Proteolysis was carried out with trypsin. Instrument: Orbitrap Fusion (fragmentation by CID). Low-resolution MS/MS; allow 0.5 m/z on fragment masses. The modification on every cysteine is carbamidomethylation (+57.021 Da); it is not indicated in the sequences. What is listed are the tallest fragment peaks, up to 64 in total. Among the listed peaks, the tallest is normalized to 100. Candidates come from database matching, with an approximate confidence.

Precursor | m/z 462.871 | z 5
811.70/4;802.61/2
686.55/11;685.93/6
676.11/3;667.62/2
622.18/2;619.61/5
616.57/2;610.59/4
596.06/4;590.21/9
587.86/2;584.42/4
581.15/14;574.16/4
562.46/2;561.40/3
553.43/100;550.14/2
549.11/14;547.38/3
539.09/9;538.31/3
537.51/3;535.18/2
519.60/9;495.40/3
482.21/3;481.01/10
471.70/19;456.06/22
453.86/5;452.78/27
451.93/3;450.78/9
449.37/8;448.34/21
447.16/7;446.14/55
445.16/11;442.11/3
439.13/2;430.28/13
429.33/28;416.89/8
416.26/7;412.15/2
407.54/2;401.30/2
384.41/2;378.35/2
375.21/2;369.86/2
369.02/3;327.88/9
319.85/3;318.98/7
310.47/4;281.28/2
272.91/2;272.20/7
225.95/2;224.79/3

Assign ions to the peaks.
b6++ = 327.88; b4 = 429.33; y4 = 448.34; y4 iso1 = 449.37; y9++ = 481.01; y15+++ or b10++ = 519.60; y16+++ = 553.43; y5 = 561.40; y11++ = 581.15

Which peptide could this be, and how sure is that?
1) TGRNPQTGKPISIEAAKIPGFK | confident

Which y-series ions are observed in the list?
y4, y5, y9, y11 and y16.

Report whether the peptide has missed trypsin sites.
After R3 and K17; 2 in total.

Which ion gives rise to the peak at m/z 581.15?
m/z 581.15 is due to y11++, that is, the last 11 residues (SIEAAKIPGFK), charge 2+.

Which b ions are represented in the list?
b4 and b6.